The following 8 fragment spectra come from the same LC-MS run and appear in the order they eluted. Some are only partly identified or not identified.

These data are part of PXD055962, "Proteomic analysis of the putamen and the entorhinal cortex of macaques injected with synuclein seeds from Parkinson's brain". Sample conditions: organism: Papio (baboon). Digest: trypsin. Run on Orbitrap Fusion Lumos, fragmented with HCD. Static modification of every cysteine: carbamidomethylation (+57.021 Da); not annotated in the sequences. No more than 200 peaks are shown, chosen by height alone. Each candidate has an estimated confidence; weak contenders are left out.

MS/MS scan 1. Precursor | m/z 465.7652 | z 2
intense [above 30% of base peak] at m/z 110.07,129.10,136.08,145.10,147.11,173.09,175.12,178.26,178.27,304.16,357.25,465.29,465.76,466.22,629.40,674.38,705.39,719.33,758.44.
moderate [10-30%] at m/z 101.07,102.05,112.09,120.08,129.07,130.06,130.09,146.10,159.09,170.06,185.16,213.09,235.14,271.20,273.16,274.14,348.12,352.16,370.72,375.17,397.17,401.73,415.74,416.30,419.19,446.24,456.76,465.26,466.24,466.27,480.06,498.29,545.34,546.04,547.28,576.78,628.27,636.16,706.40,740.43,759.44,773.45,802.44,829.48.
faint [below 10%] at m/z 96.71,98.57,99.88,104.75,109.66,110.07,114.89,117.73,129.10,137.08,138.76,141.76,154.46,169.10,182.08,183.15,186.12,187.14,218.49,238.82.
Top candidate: TAELLEVR (favoured)
Measured neutral mass: 929.516 Da
Ion assignments:
102.05	imm E
112.09	imm R-NH3
145.10	a2+
146.10	a2+ isotope
173.09	b2+
175.12	y1+
370.72	y6-H2O++
456.76	precursor-H2O++
629.40	y5+
740.43	y6-H2O+
758.44	y6+
759.44	y6+ isotope
829.48	y7+

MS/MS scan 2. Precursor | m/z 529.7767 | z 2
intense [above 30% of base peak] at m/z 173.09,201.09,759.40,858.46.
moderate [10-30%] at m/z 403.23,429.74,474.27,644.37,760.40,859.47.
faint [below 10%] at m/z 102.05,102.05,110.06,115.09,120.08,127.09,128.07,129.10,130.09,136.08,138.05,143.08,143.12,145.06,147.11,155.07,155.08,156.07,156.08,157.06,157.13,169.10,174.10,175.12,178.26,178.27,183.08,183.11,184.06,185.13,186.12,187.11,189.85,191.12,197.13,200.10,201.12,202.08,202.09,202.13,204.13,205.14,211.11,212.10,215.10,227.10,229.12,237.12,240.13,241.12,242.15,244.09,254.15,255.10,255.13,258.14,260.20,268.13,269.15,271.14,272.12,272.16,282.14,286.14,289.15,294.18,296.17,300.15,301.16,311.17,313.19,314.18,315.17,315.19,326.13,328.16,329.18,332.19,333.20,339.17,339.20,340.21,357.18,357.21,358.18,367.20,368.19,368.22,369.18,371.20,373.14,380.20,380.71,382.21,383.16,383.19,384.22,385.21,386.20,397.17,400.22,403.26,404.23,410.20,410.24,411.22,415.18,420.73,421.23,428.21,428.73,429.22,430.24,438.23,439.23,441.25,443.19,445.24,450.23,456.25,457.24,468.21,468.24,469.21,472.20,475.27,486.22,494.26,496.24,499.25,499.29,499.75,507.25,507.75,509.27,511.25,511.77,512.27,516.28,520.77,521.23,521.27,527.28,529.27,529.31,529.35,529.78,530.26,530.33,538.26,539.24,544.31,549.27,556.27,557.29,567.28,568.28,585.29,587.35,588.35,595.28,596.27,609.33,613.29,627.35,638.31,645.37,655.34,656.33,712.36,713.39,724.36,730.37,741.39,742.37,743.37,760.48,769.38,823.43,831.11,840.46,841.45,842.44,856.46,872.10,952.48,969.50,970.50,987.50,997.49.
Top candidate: no peptide assigned
Measured neutral mass: 1057.539 Da

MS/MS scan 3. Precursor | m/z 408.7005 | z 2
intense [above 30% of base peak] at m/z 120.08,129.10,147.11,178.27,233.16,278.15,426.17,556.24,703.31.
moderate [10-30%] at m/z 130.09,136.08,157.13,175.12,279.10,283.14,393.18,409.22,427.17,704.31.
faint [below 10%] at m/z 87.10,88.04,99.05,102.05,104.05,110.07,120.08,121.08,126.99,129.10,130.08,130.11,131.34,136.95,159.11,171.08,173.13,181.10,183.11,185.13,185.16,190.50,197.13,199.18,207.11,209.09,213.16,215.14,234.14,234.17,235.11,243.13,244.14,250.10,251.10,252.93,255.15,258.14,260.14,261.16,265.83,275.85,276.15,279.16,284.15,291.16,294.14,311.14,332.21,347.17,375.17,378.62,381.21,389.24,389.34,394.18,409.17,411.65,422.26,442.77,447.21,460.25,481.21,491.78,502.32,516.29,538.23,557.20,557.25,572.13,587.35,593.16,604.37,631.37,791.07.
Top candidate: no peptide assigned
Measured neutral mass: 815.386 Da

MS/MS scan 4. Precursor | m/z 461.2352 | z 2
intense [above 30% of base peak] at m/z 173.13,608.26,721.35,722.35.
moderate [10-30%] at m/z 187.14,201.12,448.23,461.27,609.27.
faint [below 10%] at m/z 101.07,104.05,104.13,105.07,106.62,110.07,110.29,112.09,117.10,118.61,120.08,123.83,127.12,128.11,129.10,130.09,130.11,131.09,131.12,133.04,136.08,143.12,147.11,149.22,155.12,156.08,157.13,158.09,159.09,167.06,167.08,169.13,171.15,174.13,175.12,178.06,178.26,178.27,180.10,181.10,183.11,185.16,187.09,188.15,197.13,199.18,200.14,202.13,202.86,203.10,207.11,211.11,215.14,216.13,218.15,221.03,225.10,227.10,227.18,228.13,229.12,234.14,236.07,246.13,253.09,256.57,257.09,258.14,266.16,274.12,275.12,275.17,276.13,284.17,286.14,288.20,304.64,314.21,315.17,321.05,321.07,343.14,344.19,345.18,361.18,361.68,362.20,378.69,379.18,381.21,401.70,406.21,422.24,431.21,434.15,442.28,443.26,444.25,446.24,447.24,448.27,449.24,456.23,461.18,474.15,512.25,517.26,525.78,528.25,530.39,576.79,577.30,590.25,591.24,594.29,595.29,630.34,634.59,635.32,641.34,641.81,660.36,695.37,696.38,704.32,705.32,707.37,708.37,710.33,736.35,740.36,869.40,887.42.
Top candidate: SILCCLR (favoured)
Measured neutral mass: 920.456 Da
Ion assignments:
112.09	imm R-NH3
133.04	imm C(cam)
158.09	y1-NH3+
173.13	a2+
174.13	a2+ isotope
175.12	y1+
183.11	b2-H2O+
199.18	int(IL-CO)
201.12	b2+
202.13	b2+ isotope
227.18	int(IL)
246.13	int(LC-CO)
274.12	int(LC)
275.12	int(LC) isotope
288.20	y2+
304.64	y4++
314.21	b3+
321.07	int(CC)
361.18	y5++
361.68	y5++ isotope
431.21	y3-NH3+
434.15	int(LCC)
448.23	y3+
449.24	y3+ isotope
456.23	b4-H2O+
590.25	y4-H2O+
591.24	y4-NH3+
608.26	y4+
609.27	y4+ isotope
704.32	y5-NH3+
705.32	y5-NH3+ isotope
721.35	y5+
722.35	y5+ isotope
Likely co-fragmented peptide: LDHKFDLMYAK, 3+, precursor 460.90. Ions: y1+ 147.11, y2+ 218.15, b2+ 229.12, y3+ 381.21, y4+ 512.25, b5+ 641.34, y6+ 740.36

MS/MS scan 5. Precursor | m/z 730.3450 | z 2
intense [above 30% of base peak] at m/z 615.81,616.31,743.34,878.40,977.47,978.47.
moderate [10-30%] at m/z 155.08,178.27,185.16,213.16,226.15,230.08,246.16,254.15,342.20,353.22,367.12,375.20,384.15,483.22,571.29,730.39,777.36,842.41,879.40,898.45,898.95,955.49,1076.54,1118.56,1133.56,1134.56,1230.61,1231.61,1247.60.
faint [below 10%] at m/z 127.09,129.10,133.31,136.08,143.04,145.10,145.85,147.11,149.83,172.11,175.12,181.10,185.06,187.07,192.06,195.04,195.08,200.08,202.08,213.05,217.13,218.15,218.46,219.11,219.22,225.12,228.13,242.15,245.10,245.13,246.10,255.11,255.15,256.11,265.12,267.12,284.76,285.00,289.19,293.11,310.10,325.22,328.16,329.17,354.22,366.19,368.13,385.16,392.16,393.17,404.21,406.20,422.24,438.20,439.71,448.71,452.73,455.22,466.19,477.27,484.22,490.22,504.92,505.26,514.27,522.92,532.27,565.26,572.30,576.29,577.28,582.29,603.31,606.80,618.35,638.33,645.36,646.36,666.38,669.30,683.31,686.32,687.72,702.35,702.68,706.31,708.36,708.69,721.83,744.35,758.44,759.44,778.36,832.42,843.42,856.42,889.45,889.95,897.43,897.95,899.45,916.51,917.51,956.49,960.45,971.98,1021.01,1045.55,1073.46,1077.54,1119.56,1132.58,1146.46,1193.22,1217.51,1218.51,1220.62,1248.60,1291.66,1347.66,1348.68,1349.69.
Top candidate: unknown
Measured neutral mass: 1458.675 Da
Some peaks fit a peptide that may have been co-isolated: M(ox)PFPVNHGASSEGTLLQDAAK, 3+, precursor 729.35. Ions: y1+ 147.11, y2+ 218.15, b2+ 245.10, y3+ 289.19, b3+ 392.16, y4+ 404.21, y5+ 532.27, y6+ 645.36, y7+ 758.44, y9+ 916.51, y10+ 1045.55, y11+ 1132.58

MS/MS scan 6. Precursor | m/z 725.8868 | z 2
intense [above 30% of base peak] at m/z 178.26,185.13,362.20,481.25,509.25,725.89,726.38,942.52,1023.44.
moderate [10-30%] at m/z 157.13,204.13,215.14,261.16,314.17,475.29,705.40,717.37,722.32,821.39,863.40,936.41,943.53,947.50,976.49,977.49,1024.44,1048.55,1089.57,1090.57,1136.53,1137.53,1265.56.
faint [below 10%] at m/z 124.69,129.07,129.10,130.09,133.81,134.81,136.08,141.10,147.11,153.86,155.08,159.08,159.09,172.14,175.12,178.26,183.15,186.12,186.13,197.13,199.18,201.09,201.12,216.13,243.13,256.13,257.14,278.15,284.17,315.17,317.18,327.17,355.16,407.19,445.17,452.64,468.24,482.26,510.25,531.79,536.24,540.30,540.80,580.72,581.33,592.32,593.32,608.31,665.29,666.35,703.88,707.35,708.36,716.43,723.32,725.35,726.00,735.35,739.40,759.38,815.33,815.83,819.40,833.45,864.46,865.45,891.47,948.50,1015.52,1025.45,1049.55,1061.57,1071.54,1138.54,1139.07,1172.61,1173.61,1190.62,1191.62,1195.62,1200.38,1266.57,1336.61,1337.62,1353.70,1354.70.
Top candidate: unknown
Measured neutral mass: 1449.759 Da
Some peaks fit a peptide that may have been co-isolated: LAEISDVWEEMK, 2+, precursor 725.35. Ions: y1+ 147.11, b2+ 185.13, y2+ 278.15, b3+ 314.17, y3+ 407.19, y4+ 536.24, y5+ 722.32, y6+ 821.39, y7+ 936.41, y8+ 1023.44, y9+ 1136.53, y10+ 1265.56, y11+ 1336.61

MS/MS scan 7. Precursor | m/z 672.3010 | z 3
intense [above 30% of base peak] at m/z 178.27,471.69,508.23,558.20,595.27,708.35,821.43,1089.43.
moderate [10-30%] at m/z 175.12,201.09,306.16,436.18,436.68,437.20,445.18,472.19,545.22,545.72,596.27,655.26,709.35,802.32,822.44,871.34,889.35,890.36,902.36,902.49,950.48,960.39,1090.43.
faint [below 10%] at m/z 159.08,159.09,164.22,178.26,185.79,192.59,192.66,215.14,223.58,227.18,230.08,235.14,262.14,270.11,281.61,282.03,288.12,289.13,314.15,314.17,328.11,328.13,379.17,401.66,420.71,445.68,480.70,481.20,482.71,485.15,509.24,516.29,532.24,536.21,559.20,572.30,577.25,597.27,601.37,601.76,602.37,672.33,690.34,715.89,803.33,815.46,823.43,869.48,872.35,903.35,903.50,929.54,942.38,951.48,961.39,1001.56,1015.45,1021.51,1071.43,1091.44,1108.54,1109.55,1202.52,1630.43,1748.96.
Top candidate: no reliable match
Measured neutral mass: 2013.881 Da

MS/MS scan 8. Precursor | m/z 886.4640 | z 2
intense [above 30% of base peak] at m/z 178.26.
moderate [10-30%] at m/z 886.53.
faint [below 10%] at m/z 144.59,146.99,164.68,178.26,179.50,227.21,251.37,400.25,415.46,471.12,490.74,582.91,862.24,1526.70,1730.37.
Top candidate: MDSAVQASLSLPATPVGK (uncertain)
Measured neutral mass: 1770.913 Da
Ion assignments:
400.25	y4+